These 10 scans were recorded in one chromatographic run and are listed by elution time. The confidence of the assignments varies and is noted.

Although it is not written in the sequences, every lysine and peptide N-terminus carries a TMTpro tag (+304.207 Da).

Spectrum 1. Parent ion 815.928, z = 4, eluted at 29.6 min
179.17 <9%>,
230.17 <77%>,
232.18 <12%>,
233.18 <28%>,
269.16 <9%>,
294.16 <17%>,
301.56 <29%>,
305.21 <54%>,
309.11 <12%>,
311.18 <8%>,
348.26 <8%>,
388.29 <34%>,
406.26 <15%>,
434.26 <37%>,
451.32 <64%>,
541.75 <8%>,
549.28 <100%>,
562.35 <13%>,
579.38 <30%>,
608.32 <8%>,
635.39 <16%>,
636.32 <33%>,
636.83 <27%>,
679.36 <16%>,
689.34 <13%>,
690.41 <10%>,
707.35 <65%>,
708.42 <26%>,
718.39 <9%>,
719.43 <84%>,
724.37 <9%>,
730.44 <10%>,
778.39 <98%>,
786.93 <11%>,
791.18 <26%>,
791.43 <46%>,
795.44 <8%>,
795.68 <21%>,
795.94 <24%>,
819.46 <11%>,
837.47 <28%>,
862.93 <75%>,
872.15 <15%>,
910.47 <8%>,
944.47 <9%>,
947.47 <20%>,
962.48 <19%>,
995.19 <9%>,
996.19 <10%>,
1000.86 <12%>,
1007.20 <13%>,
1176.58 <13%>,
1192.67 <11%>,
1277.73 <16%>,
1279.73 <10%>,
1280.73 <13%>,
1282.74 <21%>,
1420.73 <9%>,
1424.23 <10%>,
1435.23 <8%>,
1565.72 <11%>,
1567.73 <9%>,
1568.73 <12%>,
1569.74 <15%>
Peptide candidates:
- EN[Deamidated]S[Phospho]AAPSPGRPQSASPAKEEQK isolated at M+1: 0.90
Mods: deamidation on N2 and phosphorylation on S3; Molecular formula: C117[13C]21H227N32[15N]6O49P; Calculated mass: 3258.6703 Da; Neutral mass: 3259.683 Da (M+1 peak)
Matched peaks: 549.28 (b2); 719.43 (y7++); 862.93 (b15-H3PO4++); 451.32 (y1); 305.21 (cleaved tag); 791.43 (precursor-H3PO4++++ isotope); 434.26 (b1); 579.38 (y2); 837.47 (y4); 708.42 (y3); 791.18 (precursor-H3PO4++++); 635.39 (y5++); 406.26 (a1); 562.35 (y2-NH3); 689.34 (b4-H3PO4); 819.46 (y4-H2O); 1192.67 (y17-H2O++); 730.44 (PAKE internal); 690.41 (y3-H2O); 944.47 (b7-H3PO4); 311.18 (PGR internal)

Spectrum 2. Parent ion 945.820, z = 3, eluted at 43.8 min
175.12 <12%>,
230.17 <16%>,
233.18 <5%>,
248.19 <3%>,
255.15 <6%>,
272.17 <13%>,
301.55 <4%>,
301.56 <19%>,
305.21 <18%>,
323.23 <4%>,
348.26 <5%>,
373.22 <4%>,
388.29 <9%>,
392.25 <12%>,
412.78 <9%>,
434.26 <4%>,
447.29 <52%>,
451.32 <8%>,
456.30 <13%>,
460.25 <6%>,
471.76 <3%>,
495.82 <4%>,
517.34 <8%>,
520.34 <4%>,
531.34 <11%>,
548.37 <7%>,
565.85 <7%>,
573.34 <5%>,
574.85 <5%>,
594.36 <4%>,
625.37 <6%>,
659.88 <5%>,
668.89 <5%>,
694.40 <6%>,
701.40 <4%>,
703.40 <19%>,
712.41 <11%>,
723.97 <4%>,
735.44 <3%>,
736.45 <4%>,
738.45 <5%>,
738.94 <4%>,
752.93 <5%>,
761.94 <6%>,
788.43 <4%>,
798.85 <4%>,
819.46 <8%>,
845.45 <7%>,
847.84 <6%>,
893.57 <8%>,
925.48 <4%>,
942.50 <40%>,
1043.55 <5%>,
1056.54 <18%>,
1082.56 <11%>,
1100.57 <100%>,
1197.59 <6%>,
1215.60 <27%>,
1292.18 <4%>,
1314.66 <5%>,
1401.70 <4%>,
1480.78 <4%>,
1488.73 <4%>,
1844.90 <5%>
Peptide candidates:
- SKSPAST[Phospho]SSVN[Deamidated]GTPGSQLSTPR: 0.90
Mods: phosphorylation on T7 and deamidation on N11; Molecular formula: C103[13C]14H198N29[15N]4O45P; Calculated mass: 2834.4308 Da; Neutral mass: 2834.438 Da
Matched peaks: 1100.57 (y11); 447.29 (b3-H2O++); 942.50 (y9); 1215.60 (y12); 305.21 (cleaved tag); 272.17 (y2); 456.30 (b3++); 392.25 (b1); 175.12 (y1); 531.34 (b5-H2O++); 712.41 (b9-H3PO4++); 1082.56 (y11-H2O); 412.78 (b2++); 893.57 (b3-H2O); 819.46 (b11-H3PO4++); 845.45 (y8); 1197.59 (y12-H2O); 761.94 (b10-H3PO4++); 460.25 (y4); 625.37 (b7-H3PO4++); 255.15 (y2-NH3); 574.85 (b6-H2O++); 668.89 (b8-H3PO4++); 573.34 (y5); 1314.66 (y13); 1043.55 (y10); 701.40 (y6); 1488.73 (y15); 788.43 (y7); 373.22 (y3); 1401.70 (y14); 495.82 (b4-H2O++); 520.34 (KS internal); 925.48 (y9-NH3); 471.76 (y9++)

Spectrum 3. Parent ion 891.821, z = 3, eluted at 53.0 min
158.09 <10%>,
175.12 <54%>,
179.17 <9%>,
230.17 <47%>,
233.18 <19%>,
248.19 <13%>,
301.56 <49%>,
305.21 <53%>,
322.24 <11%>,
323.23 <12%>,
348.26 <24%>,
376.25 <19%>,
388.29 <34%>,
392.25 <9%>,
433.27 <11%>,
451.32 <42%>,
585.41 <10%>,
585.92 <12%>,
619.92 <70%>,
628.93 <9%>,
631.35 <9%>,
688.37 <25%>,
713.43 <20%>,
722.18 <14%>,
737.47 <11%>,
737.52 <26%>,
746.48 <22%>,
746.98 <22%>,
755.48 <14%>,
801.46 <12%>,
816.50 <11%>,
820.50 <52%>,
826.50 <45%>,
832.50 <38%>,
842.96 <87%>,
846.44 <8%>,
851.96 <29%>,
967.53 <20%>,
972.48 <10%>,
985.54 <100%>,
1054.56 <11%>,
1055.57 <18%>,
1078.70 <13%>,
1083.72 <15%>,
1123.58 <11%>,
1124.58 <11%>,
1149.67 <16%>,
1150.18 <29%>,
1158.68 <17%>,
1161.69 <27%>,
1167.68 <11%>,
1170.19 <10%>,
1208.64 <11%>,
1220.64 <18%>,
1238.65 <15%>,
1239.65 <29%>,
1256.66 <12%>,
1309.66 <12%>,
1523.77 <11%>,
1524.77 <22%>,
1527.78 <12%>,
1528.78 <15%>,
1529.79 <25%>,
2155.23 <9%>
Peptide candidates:
- KKS[Phospho]PSS[Phospho]PSLGSLQQR isolated at M+1: 0.70
- KKS[Phospho]PSSPS[Phospho]LGSLQQR isolated at M+1: 0.20
Neutral mass: 2672.441 Da (M+1 peak)
Matched peaks (first sequence): 985.54 (y9); 619.92 (b3-H3PO4++); 175.12 (y1); 305.21 (cleaved tag); 1239.65 (y12-H3PO4 isotope); 737.52 (b1); 688.37 (y6); 967.53 (y9-H2O); 1055.57 (y10-H3PO4 isotope); 1238.65 (y12-H3PO4); 585.92 (b2++ isotope); 801.46 (y7); 1054.56 (y10-H3PO4); 585.41 (b2++); 158.09 (y1-NH3); 631.35 (y5)

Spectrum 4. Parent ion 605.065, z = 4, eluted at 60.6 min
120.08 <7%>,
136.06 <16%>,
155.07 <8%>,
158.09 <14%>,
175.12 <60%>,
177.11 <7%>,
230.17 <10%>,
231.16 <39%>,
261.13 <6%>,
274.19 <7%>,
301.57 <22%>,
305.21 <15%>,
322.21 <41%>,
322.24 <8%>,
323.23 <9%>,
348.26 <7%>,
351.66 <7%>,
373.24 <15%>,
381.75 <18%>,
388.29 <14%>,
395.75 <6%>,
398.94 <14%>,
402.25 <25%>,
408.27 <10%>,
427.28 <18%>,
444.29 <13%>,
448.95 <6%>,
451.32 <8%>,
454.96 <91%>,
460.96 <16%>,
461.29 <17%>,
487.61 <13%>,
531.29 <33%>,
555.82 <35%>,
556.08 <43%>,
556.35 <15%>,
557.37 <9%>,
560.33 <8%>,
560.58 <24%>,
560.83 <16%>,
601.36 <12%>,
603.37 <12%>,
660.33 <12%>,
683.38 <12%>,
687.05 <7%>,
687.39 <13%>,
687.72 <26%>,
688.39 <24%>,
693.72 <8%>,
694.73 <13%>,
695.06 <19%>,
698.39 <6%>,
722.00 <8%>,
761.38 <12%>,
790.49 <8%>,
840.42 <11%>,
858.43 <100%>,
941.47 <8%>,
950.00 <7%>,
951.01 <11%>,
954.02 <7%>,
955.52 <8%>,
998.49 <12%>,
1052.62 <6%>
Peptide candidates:
- RIS[Phospho]FKGT[Phospho]PTEEQVR isolated at M+1: 0.99
Mods: phosphorylation on S3 and phosphorylation on T7; Molecular formula: C87[13C]14H170N24[15N]4O35P2; Calculated mass: 2415.2210 Da; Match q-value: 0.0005; Neutral mass: 2416.231 Da (M+1 peak)
Matched peaks: 858.43 (y7); 175.12 (y1); 322.21 (b3-H3PO4++); 231.16 (b1++); 531.29 (y4); 402.25 (y3); 305.21 (cleaved tag); 158.09 (y1-NH3); 761.38 (y6); 998.49 (y9-H3PO4); 660.33 (y5); 840.42 (y7-H2O); 557.37 (b2-NH3); 790.49 (b4-H3PO4); 941.47 (y8-H3PO4); 120.08 (imm F); 274.19 (y2); 395.75 (b4-H3PO4++)

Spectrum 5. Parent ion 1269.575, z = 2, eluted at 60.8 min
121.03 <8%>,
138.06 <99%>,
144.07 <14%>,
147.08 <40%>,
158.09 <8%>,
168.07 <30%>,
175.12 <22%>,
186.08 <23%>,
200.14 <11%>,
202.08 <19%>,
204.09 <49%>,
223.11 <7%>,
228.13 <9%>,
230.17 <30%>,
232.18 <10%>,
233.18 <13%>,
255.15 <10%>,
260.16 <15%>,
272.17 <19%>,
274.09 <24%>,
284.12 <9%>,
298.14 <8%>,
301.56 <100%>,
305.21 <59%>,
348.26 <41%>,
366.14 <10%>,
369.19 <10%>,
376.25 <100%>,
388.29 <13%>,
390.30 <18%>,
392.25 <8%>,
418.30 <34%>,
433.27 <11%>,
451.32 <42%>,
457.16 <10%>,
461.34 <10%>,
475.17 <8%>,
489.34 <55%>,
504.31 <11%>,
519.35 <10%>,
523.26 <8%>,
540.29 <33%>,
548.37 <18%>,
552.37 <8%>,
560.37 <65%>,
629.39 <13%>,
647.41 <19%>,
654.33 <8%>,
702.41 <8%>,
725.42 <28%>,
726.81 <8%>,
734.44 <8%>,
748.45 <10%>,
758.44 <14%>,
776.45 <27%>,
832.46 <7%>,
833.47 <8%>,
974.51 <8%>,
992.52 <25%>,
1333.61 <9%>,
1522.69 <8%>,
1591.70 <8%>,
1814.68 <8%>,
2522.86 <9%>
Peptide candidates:
- LTSQDS[Phospho]YNNFTNNNPGNPR isolated at M+1: 0.35
- LTSQDSY[Phospho]NNFTNNNPGNPR isolated at M+1: 0.20
- LTSQDS[Phospho]YNNFTNN[Deamidated]NPGNPR: 0.15
- LTS[Phospho]QDSYNNFTNNNPGNPR isolated at M+1: 0.05
- none of these: 0.25
Neutral mass: 2537.135 Da (M+1 peak)
Matched peaks (first sequence): 305.21 (cleaved tag); 418.30 (b1); 540.29 (y5); 175.12 (y1); 272.17 (y2); 390.30 (a1); 519.35 (b2); 255.15 (y2-NH3); 369.19 (y3-NH3); 523.26 (y5-NH3); 734.44 (b4); 158.09 (y1-NH3); 654.33 (y6)

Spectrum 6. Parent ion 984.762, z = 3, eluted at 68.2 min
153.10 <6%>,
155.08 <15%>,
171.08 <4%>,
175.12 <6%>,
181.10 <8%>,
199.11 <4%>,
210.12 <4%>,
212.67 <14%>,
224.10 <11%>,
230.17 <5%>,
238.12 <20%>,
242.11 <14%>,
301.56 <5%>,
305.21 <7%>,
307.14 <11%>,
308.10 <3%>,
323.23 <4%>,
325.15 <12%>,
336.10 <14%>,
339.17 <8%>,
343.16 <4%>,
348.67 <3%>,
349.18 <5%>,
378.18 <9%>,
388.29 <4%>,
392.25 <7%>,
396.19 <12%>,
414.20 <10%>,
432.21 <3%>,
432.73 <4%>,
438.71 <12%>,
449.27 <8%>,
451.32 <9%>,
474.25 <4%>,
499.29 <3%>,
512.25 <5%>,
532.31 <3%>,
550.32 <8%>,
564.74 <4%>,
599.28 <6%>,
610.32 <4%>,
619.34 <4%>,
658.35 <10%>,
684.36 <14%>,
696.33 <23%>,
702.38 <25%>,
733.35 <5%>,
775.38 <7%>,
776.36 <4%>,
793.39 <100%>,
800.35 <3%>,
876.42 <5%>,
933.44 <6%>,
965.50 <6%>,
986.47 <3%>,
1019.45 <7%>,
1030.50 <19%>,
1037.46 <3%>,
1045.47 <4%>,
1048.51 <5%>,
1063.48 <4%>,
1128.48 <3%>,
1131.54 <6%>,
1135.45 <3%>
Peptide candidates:
- SGTS[Phospho]T[Phospho]PTTPGSTAITPGT[Phospho]PPSYSSR: 0.65
- SGTS[Phospho]TPTT[Phospho]PGSTAITPGT[Phospho]PPSYSSR: 0.15
- SGTST[Phospho]PTTPGS[Phospho]TAITPGT[Phospho]PPSYSSR: 0.05
- none of these: 0.15
Neutral mass: 2951.264 Da
Matched peaks (first sequence): 793.39 (y7); 696.33 (y6); 1030.50 (y10-H3PO4); 155.08 (PG internal); 336.10 (PGT[Phospho] internal); 242.11 (PGS internal); 438.71 (y8-H3PO4++); 224.10 (PGS-H2O internal); 414.20 (PGSTA internal); 550.32 (b3); 181.10 (PT-H2O internal); 449.27 (b2); 392.25 (b1); 305.21 (cleaved tag); 1019.45 (y20-NH3++); 775.38 (y7-H2O); 599.28 (y5); 175.12 (y1); 1131.54 (y11-H3PO4); 933.44 (y9-H3PO4); 876.42 (y8-H3PO4); 349.18 (y3); 512.25 (y4); 776.36 (y7-NH3); 619.34 (b4-H3PO4); 343.16 (TPGS internal); 564.74 (y10++); 199.11 (PT internal); 1128.48 (y10); 348.67 (y6++); 800.35 (b5-H3PO4); 532.31 (b3-H2O)

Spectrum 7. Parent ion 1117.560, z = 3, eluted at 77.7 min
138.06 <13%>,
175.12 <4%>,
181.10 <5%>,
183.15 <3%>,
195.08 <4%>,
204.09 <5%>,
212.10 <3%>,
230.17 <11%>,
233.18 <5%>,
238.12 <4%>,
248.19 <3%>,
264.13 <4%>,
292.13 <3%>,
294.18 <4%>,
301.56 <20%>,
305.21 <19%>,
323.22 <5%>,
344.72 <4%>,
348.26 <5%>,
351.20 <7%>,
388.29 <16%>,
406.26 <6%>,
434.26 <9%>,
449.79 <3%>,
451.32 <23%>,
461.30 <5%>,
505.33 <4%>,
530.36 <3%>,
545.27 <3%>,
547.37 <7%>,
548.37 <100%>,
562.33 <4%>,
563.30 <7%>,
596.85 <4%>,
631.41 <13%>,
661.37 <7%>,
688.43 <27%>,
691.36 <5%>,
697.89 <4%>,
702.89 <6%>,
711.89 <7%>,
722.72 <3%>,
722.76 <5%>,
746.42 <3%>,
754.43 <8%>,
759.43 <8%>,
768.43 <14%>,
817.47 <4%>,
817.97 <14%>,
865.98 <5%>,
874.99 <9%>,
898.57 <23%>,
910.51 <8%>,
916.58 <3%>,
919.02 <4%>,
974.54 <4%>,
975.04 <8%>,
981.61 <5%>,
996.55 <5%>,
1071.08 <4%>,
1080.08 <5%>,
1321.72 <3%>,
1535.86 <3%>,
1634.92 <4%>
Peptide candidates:
- EEQKS[Phospho]ETLVNAQQT[Phospho]PLGT[Phospho]PK: 0.99
Mods: phosphorylation on S5, phosphorylation on T14 and phosphorylation on T18; Molecular formula: C117[13C]21H234N29[15N]6O53P3; Calculated mass: 3349.6431 Da; Neutral mass: 3349.658 Da
Matched peaks: 548.37 (y2); 688.43 (y4-H3PO4); 451.32 (y1); 898.57 (y6-H3PO4); 305.21 (cleaved tag); 817.97 (b9-H3PO4++); 768.43 (b8-H3PO4++); 631.41 (y3-H3PO4); 874.99 (b10-H3PO4++); 434.26 (b1); 910.51 (b11-H3PO4++); 975.04 (b12-H3PO4++ isotope); 563.30 (b2); 711.89 (b7-H3PO4++); 661.37 (b6-H3PO4++); 406.26 (a1); 691.36 (b3); 996.55 (y6); 974.54 (b12-H3PO4++); 344.72 (y4-H3PO4++); 596.85 (b5-H3PO4++); 1634.92 (b9-H3PO4); 562.33 (b4++); 530.36 (y2-H2O); 1535.86 (b8-H3PO4); 449.79 (y6-H3PO4++); 1321.72 (b6-H3PO4)

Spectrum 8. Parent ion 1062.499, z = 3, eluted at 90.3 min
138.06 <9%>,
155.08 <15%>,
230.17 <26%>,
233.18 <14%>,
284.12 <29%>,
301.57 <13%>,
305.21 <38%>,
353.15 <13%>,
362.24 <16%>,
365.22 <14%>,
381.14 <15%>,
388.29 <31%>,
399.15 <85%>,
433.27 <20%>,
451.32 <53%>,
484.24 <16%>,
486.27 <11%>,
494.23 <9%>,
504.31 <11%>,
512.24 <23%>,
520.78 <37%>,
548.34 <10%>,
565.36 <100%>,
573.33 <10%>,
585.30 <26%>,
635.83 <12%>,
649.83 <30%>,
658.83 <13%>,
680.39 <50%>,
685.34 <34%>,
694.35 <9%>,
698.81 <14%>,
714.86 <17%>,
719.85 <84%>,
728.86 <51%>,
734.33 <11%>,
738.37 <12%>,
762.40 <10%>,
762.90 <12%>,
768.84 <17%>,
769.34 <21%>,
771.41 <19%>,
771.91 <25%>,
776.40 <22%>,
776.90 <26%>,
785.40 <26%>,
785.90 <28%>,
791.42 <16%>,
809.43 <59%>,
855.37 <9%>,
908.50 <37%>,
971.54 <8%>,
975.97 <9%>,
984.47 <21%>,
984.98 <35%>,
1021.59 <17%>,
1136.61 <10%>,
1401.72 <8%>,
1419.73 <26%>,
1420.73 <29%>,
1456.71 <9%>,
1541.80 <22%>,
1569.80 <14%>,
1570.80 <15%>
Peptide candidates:
- GAAS[Phospho]RQNSEEAS[Phospho]LPGEDIVEDNK isolated at M+1: 0.50
- GAAS[Phospho]RQNS[Phospho]EEASLPGEDIVEDNK isolated at M+1: 0.45
Neutral mass: 3184.475 Da (M+1 peak)
Matched peaks (first sequence): 565.36 (y2); 399.15 (PGED internal); 809.43 (y4); 451.32 (y1); 680.39 (y3); 305.21 (cleaved tag); 908.50 (y5); 1420.73 (y10 isotope); 284.12 (PGE internal); 1419.73 (y10); 512.24 (PGEDI internal); 433.27 (b2); 1021.59 (y6); 362.24 (b1); 791.42 (y4-H2O); 698.81 (b10-H2O++); 365.22 (b5-H3PO4++); 658.83 (b10-H3PO4++); 486.27 (b7-H3PO4++); 504.31 (b3); 734.33 (b11-H2O++); 573.33 (b4-H3PO4); 1136.61 (y7); 548.34 (y2-NH3); 694.35 (b11-H3PO4++); 971.54 (b7-H3PO4); 1401.72 (y10-H2O)

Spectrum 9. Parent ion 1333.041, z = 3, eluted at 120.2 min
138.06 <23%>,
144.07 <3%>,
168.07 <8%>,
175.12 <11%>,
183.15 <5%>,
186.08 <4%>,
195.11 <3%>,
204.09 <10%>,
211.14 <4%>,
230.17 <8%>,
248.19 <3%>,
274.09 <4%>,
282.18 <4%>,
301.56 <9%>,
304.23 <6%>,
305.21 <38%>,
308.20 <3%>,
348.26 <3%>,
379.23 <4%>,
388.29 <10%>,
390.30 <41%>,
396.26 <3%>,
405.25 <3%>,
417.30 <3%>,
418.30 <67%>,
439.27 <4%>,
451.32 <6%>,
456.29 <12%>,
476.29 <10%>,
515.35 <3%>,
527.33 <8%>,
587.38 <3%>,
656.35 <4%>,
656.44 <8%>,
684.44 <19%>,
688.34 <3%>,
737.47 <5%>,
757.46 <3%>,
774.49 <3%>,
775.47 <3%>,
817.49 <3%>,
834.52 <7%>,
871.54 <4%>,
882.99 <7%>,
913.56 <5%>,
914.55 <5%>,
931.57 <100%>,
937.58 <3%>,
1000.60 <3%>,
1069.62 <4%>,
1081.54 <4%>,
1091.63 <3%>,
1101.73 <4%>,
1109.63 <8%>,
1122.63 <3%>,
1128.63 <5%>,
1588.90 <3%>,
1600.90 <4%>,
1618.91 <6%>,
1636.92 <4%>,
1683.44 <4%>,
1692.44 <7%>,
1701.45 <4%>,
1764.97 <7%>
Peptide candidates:
- LPPGKPGVGDVSRPFS[Phospho]PPIHSSS[Phospho]PPPIAPLAR isolated at M+1: 0.70
- LPPGKPGVGDVS[Phospho]RPFSPPIHSSS[Phospho]PPPIAPLAR isolated at M+1: 0.15
- none of these: 0.15
Neutral mass: 3996.101 Da (M+1 peak)
Matched peaks (first sequence): 931.57 (y9); 418.30 (b1); 390.30 (a1); 305.21 (cleaved tag); 684.44 (PPGK internal); 456.29 (y4); 175.12 (y1); 476.29 (PPPIA internal); 527.33 (y5); 834.52 (y8); 1618.91 (y16-H3PO4); 914.55 (y9-NH3); 737.47 (y7); 183.15 (PI-CO internal); 1081.54 (y10-NH3); 211.14 (PI internal); 282.18 (PIA internal); 379.23 (PPIA internal); 439.27 (y4-NH3); 1101.73 (b5); 405.25 (PPPI internal); 308.20 (PPI internal); 1091.63 (b16-H3PO4++); 1000.60 (y10-H3PO4); 515.35 (b2); 587.38 (PGK internal); 195.11 (PP internal); 817.49 (y8-NH3)

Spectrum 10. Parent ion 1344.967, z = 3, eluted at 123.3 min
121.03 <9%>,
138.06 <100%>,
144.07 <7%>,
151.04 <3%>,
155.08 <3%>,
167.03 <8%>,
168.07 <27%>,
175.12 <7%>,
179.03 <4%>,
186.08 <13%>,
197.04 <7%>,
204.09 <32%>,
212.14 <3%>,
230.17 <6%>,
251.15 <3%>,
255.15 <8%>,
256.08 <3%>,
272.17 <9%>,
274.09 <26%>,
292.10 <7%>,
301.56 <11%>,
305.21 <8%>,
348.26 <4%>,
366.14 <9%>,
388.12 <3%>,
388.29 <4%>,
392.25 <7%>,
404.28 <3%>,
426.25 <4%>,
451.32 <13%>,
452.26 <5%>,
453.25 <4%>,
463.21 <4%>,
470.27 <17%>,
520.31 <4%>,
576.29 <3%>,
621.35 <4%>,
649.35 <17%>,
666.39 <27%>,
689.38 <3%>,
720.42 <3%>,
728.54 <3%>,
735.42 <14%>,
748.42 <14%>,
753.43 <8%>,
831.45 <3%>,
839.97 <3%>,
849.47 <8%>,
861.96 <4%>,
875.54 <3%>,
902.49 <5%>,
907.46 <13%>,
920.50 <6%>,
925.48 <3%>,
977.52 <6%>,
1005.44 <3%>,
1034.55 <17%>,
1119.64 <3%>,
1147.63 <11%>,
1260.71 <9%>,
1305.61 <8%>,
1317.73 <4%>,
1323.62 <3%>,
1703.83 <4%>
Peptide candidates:
- SQEVTAGGILGPGNHLLDS[Phospho]PSLTPGEDGDS[Phospho]PVPTPR isolated at M+1: 0.70
- SQEVTAGGILGPGNHLLDS[Phospho]PSLT[Phospho]PGEDGDSPVPTPR isolated at M+1: 0.15
- SQEVTAGGILGPGNHLLDSPSLT[Phospho]PGEDGDS[Phospho]PVPTPR isolated at M+1: 0.10
Neutral mass: 4031.879 Da (M+1 peak)
Matched peaks (first sequence): 666.39 (y6); 649.35 (b3); 470.27 (y4); 1034.55 (b8); 748.42 (b4); 735.42 (y7-H3PO4); 907.46 (y9-H3PO4); 1147.63 (b9); 272.17 (y2); 1260.71 (b10); 849.47 (b5); 255.15 (y2-NH3); 1305.61 (y13-H3PO4); 305.21 (cleaved tag); 392.25 (b1); 175.12 (y1); 920.50 (b6); 977.52 (b7); 902.49 (b6-H2O); 452.26 (y4-H2O); 520.31 (b2); 861.96 (b15++); 1317.73 (b11); 1703.83 (y17-H3PO4); 621.35 (a3); 453.25 (y4-NH3); 831.45 (b5-H2O); 720.42 (a4); 1119.64 (a9); 1005.44 (y9)

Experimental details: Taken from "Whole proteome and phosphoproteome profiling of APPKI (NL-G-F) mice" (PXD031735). Sample species: Mus musculus. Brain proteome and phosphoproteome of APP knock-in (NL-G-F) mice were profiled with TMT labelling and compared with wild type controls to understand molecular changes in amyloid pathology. Sample conditions: material: brain. Proteins were digested with trypsin. Data were collected with HCD fragmentation on Q Exactive HF.